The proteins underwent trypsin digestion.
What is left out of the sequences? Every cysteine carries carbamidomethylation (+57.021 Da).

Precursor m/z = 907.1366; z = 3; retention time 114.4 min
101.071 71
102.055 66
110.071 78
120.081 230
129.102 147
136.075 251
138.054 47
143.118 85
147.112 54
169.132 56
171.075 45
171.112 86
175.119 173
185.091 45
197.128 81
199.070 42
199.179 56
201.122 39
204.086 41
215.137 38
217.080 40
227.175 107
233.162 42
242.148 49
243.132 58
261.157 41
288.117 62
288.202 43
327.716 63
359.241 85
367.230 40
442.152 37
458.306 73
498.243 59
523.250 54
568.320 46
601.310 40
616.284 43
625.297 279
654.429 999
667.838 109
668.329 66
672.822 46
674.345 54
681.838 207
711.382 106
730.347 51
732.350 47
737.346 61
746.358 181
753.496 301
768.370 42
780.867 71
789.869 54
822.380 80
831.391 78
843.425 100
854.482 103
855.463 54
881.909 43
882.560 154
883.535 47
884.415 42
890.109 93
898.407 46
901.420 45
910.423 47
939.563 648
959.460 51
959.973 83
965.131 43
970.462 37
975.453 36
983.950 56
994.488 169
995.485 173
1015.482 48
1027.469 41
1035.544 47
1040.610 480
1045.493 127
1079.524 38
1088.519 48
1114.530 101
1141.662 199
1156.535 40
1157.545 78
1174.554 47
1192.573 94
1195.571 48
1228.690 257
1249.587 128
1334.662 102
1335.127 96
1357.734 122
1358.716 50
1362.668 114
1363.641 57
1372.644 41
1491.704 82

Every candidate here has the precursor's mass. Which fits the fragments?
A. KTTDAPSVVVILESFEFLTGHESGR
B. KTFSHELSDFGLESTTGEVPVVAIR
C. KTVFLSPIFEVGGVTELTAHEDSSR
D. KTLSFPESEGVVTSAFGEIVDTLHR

B

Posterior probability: 99%
Labelled peaks: 175.119 = y1 +R, 288.202 = y2 +I, 359.241 = y3 +A, 458.306 = y4 +V, 654.429 = y6 +PV, 327.716 = y6^2+, 753.496 = y7 +V, 939.563 = y9 +GE, 1040.610 = y10 +T, 1141.662 = y11 +T, 1228.690 = y12 +S, 1357.734 = y13 +E, 601.310 = b5, 730.347 = b6 +E, 843.425 = b7 +L, 1045.493 = b9 +SD, 523.250 = b9^2+, 1192.573 = b10 +F, 1249.587 = b11 +G, 625.297 = b11^2+, 1362.668 = b12 +L, 681.838 = b12^2+, 1491.704 = b13 +E, 746.358 = b13^2+, 789.869 = b14^2+ +S, 983.950 = b18^2+, 1174.554 = b10-H2O, 616.284 = b11-H2O^2+, 737.346 = b13-H2O^2+, 780.867 = b14-H2O^2+, 831.391 = b15-H2O^2+, 881.909 = b16-H2O^2+, 910.423 = b17-H2O^2+, 975.453 = b18-NH3^2+, 143.118 = GL-CO internal, 169.132 = VP-CO internal, 171.112 = GL internal, 197.128 = VP internal, 199.070 = ES-H2O internal, 201.122 = LS internal, 215.137 = EL-CO internal, 217.080 = ES internal, 243.132 = EL internal, 288.117 = TGE internal, 102.055 = imm E, 110.071 = imm H, 120.081 = imm F